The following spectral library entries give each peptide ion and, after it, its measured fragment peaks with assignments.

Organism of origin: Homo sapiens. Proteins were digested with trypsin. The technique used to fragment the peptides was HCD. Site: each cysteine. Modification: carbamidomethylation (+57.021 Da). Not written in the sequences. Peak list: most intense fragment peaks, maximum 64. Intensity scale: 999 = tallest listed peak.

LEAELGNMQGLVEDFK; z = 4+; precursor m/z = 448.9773
101.071 97 Q immonium
102.055 254 E immonium
104.054 460 M immonium
116.983 53
120.081 596 F immonium
122.265 46
129.103 412 y1-18
130.087 406 y1-17
133.087 59
143.119 196
147.114 476 y1
149.075 74
170.093 64
172.072 95 internal GN
183.186 216
198.138 49
201.087 192 internal EA
201.124 99 internal VE-28
210.087 105
211.181 78
215.140 370 a2
218.096 59
229.119 57 internal VE
239.174 234
243.135 700 b2
246.057 52
260.106 76 internal MQ
276.066 108
286.086 59
292.674 100
294.183 999 y2
314.172 384 b3
326.211 68
331.046 56
344.145 106 internal VED
360.029 87
361.026 307
363.024 197
398.232 158
403.164 55
403.901 736
407.010 84
409.209 407 y3
415.218 55
442.744 218
443.208 427
445.544 48
459.239 82 y8-18^2+
461.272 107
486.259 104
486.764 107
502.224 51
520.245 321 y4-18
538.253 704 y4
548.811 48
556.301 102 b5
637.322 754 y5
710.335 98 b7-17
727.366 175 b7
801.355 55
807.427 345 y7
858.411 58 b8
1048.024 61
1389.984 71
Match probability: 0.99

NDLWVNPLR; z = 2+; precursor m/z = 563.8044
84.045 44
86.097 761 L/I immonium
87.056 96 a1
88.040 133 D immonium
101.071 41
110.072 60
120.081 120
129.102 81
130.086 31
133.086 37
141.102 38
147.112 82
157.098 31
159.092 215 W immonium
175.119 178 y1
183.149 54 internal PL-28
184.071 78
185.055 42
199.180 50
201.124 44
202.082 171 a2
211.144 33 internal PL
212.066 38 b2-18
213.051 33 b2-17
230.077 738 b2
234.123 52
260.196 34
270.182 66
272.175 52 internal LW-28
284.125 33
293.136 54
294.181 81
300.169 76 internal LW
304.163 31
315.166 86 a3
325.151 49 b3-18
326.135 45 b3-17
343.161 699 b3
368.229 43 y3-17
385.255 188 y3
429.140 36
482.272 41 y4-17
483.234 36
499.299 451 y4
506.774 68
511.777 31
512.211 36 b4-17
520.348 126
529.242 117 b4
555.289 46 prec-17^2+
590.258 66
598.367 935 y5
615.319 51
672.358 33
720.386 53
747.444 32
750.287 39
767.415 35 y6-17
784.446 999 y6
867.456 57
897.530 253 y7
898.544 118
1012.540 36
1022.539 59
Match probability: 0.99

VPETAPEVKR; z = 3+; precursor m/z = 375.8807
110.072 336
129.103 141
130.087 35
147.113 48
167.082 203
175.119 269 y1
193.132 135 y3-17^2+
195.077 254
199.108 167
201.074 226
201.645 215 y3^2+
213.087 43
227.103 232
232.062 251
238.119 35
245.100 235
259.076 235
261.662 183
276.101 54
283.175 109
284.009 196
287.008 312
288.007 159
289.005 388
289.126 421
303.214 65 y2
313.024 51
314.693 447 y5^2+
319.136 42
328.150 47 internal PET
331.988 52
332.169 383
336.854 112
342.858 862 y9^3+
352.902 38
357.067 618
357.967 143
359.066 999
360.713 298
381.179 49
385.257 567 y3-17
399.188 163 internal PETA
400.738 56 y7^2+
401.233 39
402.282 128 y3
403.681 39
415.736 156
416.230 334
419.204 43
456.250 138 y8-18^2+
465.258 59 y8^2+
495.780 36
504.779 36 y9-18^2+
505.285 38 y9-18^2+ iso1
513.784 203 y9^2+
520.508 38
522.317 157
531.324 50 y4
623.362 54
628.376 349 y5
654.196 41
699.414 133 y6
800.464 185 y7
1034.511 37
Match probability: 0.99

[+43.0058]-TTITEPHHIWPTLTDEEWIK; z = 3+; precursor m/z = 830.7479
173.128 150
185.128 61
187.144 76
200.103 57
201.123 54
203.102 67
226.118 67
228.098 265 b2-18
244.093 67
246.108 66 b2
268.165 409
286.176 308
331.196 72 a3
339.238 59
341.181 62 b3-18
359.190 54 b3
367.235 351
460.242 65 b4
561.224 69
577.320 66
616.312 258 y10^2+
638.330 396
668.315 60 b6-18
715.351 79
720.349 62 b12-18^2+
751.348 190
783.353 147
784.343 57
787.874 182
796.423 69
801.365 68 y6-18
810.411 54
819.400 54 y6
844.425 201
848.422 58
867.526 65
901.424 77
912.390 156
920.434 249 y7
934.477 58
936.470 129
951.475 306 y15^2+
986.496 63
993.482 55
1001.499 164
1026.548 65
1033.528 131 y8
1034.505 54
1049.554 55
1058.524 76
1059.476 153
1066.529 469 y17^2+
1073.529 122 b9
1114.573 60 y18-17^2+
1123.067 75 y18^2+
1123.565 186 y18^2+ iso1
1134.557 131 y9
1174.099 62
1174.574 61
1184.612 59
1231.631 395 y10
1259.604 188 b10
1275.658 999
1417.705 131 y11
Match probability: 0.99